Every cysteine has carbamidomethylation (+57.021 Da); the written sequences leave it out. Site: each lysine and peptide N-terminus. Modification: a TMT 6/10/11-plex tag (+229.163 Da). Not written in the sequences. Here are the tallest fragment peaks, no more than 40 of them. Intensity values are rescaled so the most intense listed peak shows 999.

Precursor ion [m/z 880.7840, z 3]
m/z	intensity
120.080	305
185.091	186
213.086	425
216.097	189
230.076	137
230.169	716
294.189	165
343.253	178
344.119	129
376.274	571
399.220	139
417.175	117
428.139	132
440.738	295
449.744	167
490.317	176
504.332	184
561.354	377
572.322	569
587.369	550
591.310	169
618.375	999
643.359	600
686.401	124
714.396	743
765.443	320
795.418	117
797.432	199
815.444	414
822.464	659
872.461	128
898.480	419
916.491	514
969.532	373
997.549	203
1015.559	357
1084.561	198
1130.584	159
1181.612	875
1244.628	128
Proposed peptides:
- IGGDAATTVN(deam)NNTPDFGFGGQK: 80%
- IGGDAATTVNN(deam)NTPDFGFGGQK: 15%
Too few site-determining ions to place the modification firmly.
From protein: Far upstream element-binding protein 2 (Khsrp, Q99PF5) | Organism: Rattus norvegicus | Observed mass: 2639.330 Da
What each peak is (first sequence):
120.080	305	imm(F)
185.091	186	int. PD-CO
213.086	425	int. PD
216.097	189	int. NT
230.076	137	int. N(deam)N
230.169	716	whole tag
294.189	165	unknown
343.253	178	b1
344.119	129	int. N(deam)NN
376.274	571	y1
399.220	139	unknown
417.175	117	int. PDFG
428.139	132	unknown
440.738	295	unknown
449.744	167	unknown
490.317	176	unknown
504.332	184	y2
561.354	377	y3
572.322	569	b4
587.369	550	unknown
591.310	169	y9++
618.375	999	y4
643.359	600	b5
686.401	124	a6
714.396	743	b6
765.443	320	y5
795.418	117	unknown
797.432	199	b7-H2O
815.444	414	b7
822.464	659	y6
872.461	128	unknown
898.480	419	b8-H2O
916.491	514	b8
969.532	373	y7
997.549	203	b9-H2O
1015.559	357	b9
1084.561	198	y8
1130.584	159	b10
1181.612	875	y9
1244.628	128	b11

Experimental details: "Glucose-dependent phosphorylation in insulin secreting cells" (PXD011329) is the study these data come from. Taxonomy: Rattus norvegicus. Sample conditions: strain: INS-1E; material: cell lysate; medium: Krebs-Ringer bicarbonate HEPES buffer; extract: TiO2 phosphopeptide-enriched; multiplexed conditions: high glucose 16.7 mM and low glucose 2.5 mM at 5, 30 and 60 min. enzyme=trypsin. Instrument | LTQ Orbitrap Elite.